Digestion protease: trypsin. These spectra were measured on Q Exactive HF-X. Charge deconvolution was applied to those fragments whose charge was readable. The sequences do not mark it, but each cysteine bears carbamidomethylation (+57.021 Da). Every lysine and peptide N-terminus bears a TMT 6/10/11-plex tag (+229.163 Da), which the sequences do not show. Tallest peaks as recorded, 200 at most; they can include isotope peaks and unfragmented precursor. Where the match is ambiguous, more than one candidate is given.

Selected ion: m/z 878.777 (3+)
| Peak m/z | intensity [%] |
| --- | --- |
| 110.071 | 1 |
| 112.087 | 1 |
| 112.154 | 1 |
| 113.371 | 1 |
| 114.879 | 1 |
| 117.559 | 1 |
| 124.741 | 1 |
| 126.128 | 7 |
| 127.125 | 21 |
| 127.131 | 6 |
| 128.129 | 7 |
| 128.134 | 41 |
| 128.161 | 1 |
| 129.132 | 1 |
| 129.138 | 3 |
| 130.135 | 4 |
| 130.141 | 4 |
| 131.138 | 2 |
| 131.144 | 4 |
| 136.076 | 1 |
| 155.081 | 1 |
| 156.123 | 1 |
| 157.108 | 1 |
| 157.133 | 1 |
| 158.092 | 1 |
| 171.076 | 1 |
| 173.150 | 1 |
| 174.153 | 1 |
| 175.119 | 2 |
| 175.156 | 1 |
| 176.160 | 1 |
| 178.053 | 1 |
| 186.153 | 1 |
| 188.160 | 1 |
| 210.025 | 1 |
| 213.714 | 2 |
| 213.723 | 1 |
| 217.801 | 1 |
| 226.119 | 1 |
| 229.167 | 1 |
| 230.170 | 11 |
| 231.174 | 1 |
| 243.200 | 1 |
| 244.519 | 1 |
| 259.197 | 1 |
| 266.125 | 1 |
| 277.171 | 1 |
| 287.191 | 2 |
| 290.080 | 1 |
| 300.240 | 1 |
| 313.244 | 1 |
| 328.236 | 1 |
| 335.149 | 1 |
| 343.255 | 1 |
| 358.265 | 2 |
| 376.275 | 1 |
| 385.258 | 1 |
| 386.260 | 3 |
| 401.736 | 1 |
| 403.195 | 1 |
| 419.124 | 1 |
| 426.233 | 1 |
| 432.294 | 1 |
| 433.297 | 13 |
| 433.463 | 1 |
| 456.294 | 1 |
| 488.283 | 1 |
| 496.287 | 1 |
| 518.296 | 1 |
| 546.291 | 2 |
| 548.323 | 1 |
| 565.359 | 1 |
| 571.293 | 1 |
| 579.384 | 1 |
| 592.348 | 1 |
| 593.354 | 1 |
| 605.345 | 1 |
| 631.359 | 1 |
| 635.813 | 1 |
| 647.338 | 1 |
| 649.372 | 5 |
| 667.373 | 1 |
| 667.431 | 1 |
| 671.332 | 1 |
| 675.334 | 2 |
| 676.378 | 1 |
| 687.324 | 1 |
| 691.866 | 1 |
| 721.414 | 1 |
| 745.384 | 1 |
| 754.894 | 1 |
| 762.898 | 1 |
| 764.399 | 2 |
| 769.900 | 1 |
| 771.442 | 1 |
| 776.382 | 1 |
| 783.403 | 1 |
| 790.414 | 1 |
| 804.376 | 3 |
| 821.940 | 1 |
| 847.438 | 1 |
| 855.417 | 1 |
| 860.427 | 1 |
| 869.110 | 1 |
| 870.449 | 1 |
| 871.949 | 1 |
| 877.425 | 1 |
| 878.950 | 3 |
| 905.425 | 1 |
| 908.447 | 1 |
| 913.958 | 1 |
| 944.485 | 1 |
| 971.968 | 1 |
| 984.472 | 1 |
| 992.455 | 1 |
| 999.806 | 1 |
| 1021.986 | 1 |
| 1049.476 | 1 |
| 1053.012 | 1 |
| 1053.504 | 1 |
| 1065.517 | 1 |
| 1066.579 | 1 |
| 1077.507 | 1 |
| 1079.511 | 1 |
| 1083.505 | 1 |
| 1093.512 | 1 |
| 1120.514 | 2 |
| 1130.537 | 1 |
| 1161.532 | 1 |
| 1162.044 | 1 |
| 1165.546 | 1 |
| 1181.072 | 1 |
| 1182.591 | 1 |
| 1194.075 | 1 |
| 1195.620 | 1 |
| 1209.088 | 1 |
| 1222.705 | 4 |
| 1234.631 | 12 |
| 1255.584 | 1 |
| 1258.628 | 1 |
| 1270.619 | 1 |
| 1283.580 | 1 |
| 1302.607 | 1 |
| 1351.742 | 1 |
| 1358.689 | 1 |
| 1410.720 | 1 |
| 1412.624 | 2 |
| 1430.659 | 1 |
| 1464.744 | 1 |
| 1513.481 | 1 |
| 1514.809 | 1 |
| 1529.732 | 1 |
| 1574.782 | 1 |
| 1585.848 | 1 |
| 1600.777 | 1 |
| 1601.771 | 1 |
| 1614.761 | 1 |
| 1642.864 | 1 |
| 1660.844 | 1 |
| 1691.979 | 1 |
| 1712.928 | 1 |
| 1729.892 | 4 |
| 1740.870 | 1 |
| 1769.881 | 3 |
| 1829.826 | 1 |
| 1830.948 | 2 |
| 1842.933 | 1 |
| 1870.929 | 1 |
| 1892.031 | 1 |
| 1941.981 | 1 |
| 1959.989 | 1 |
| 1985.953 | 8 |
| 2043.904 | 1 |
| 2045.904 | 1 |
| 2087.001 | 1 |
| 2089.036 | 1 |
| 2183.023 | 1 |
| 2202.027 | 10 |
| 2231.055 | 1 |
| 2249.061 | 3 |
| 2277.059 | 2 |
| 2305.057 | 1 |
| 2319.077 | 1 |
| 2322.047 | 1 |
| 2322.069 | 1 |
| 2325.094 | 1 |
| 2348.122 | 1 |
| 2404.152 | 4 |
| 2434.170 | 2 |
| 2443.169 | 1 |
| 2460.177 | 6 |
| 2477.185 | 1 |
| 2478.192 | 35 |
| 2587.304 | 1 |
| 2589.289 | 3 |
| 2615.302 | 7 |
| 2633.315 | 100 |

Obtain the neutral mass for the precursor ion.
2633.309 Da, where the mass equals 3 times (m/z − 1.00728).

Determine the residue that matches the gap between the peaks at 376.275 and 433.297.
The two peaks differ by 57.022; this matches glycine (G), residue mass 57.021.

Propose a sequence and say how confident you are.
{"GVCEETSGAYEKTDTDGK": "high"}

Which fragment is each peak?
126.128: reporter ion
127.125: reporter ion
127.131: reporter ion
128.129: reporter ion
128.134: reporter ion
129.132: reporter ion
129.138: reporter ion
130.135: reporter ion
130.141: reporter ion
131.138: reporter ion
131.144: reporter ion
136.076: imm(Y)
230.170: whole tag
231.174: whole tag M+1
259.197: a1
287.191: b1
358.265: a2
376.275: y1
386.260: b2
419.124: CEE internal
433.297: y2
518.296: a3
546.291: b3
548.323: y3
631.359: y4-H2O
647.338: a4
649.372: y4
667.373: y8-H2O^2
675.334: b4
676.378: y8^2
764.399: y5
776.382: a5
804.376: b5
821.940: y11^2
847.438: y6-H2O
877.425: a6
905.425: b6
984.472: b14-H2O^2
992.455: b7
1049.476: b8
1120.514: b9
1222.705: y7
1255.584: a10
1283.580: b10
1351.742: y8
1412.624: b11
1514.809: y9
1585.848: y10
1642.864: y11
1729.892: y12
1769.881: b12
1830.948: y13
1842.933: a13
1870.929: b13
1941.981: y14-H2O
1959.989: y14
1985.953: b14
2087.001: b15
2089.036: y15
2202.027: b16
2231.055: y16-H2O
2249.061: y16
2348.122: y17

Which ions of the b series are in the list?
b1, b2, b3, b4, b5, b6, b7, b8, b9, b10, b11, b12, b13, b14, b15 and b16.